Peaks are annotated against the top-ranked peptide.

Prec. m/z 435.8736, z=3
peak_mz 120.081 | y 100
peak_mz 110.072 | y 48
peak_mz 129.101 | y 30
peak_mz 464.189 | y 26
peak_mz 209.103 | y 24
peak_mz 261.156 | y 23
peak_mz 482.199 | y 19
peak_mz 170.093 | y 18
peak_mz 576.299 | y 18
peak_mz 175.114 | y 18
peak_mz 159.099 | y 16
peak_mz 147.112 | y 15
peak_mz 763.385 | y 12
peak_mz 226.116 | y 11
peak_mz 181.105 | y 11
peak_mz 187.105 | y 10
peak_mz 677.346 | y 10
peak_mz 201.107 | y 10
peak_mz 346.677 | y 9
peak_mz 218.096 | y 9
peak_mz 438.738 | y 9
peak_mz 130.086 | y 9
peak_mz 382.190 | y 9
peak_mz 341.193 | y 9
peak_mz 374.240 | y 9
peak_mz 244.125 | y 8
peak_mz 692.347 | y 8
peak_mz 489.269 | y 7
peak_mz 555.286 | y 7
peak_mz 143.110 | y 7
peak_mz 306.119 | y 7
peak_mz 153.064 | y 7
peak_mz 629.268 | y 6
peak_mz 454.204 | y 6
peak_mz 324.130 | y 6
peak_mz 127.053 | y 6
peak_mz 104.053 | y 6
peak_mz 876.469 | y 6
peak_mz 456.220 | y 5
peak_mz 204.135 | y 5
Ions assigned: 120.08: F immonium; 110.07: H immonium; 129.10: y1-H2O+; 464.19: b5-H2O+; 209.10: b2+; 261.16: y2+; 482.20: b5+; 576.30: y5+; 147.11: y1+; 677.35: y6+; 130.09: y1-NH3+; 374.24: y3+; 489.27: y4+; 306.12: b3-H2O+; 629.27: b6+; 454.20: a5+; 324.13: b3+
Sequence: HADGTFTSDINK
Certainty: almost certain
Modified residues: none
Elemental formula: C55H84N16O21
Theoretical neutral mass: 1304.5997 Da
Error: -0.6 ppm
Intensity explained: 63%
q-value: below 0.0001
From protein: Pro-glucagon (GCG, P68259)
Protein positions: 166-177
Taxon: Gallus gallus

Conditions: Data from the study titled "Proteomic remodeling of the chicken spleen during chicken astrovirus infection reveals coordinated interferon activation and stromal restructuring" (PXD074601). Taxonomy: Gallus gallus. The sample: strain: specific-pathogen-free White Leghorn; material: spleen; time: 4 days post-infection. Digestion: trypsin. The instrument in this experiment was Q Exactive.